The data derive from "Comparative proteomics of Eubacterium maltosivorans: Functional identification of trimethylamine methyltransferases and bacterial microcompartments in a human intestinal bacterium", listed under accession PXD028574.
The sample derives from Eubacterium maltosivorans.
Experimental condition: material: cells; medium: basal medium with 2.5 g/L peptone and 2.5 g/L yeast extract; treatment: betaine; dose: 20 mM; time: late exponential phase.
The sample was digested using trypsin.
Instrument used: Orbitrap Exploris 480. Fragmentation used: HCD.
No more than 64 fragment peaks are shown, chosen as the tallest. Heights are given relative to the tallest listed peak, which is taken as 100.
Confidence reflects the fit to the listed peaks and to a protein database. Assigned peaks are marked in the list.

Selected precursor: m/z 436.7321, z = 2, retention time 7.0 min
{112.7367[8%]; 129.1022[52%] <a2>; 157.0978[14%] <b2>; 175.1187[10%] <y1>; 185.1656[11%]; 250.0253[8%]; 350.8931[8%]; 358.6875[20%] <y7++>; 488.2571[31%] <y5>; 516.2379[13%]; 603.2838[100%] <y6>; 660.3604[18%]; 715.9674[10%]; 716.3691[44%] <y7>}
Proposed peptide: GVLDGGAQR, probability 99%
Modified residues: none; Molecular formula: C35H61N13O13; Calculated mass: 871.4512 Da; Precursor error: -1.8 ppm; Bonds covered: 4 of 8; Protein match: Glyceraldehyde-3-phosphate dehydrogenase (gap, A0A4P9CD46); Protein positions: 228-236; Measured neutral mass: 871.450 Da; Order not shown by the fragments: G1-V2, G5-Q8